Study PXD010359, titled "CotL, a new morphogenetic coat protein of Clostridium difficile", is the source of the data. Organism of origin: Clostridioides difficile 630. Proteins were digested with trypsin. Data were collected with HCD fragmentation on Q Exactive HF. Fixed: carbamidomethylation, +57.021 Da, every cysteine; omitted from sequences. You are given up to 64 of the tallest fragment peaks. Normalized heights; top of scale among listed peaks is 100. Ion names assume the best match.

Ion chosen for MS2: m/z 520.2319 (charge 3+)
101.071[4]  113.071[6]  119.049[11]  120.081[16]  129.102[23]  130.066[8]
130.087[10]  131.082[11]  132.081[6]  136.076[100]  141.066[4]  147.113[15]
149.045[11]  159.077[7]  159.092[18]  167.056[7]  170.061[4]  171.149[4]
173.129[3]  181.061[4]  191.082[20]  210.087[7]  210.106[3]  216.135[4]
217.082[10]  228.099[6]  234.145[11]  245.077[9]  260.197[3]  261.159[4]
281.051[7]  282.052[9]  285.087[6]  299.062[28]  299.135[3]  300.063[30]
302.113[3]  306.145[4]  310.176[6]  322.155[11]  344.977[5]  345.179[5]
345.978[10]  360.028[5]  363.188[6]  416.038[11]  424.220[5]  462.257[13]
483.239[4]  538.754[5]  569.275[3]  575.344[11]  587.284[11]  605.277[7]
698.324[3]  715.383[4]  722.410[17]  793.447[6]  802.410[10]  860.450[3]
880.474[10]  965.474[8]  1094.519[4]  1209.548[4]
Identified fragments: 147.113 is y1 | 310.176 is y2 | 424.220 is y3 | 587.284 is y4 | 715.383 is y5 | 802.410 is y6 | 965.474 is y7 | 483.239 is y7^2+ | 1094.519 is y8 | 1209.548 is y9 | 605.277 is y9^2+ | 698.324 is y10^2+ | 129.102 is y1-H2O | 130.087 is y1-NH3 | 569.275 is y4-H2O | 538.754 is y8-H2O^2+ | 322.155 is a2 | 136.076 is immonium Y | 159.092 is immonium W
Possible peptides:
  YWDEYSKYNYK (confidence 99%)
Theoretical neutral mass: 1557.6776 Da; Error: -2.4 ppm; Explained intensity: 40%; Backbone bonds with an ion: 10 of 10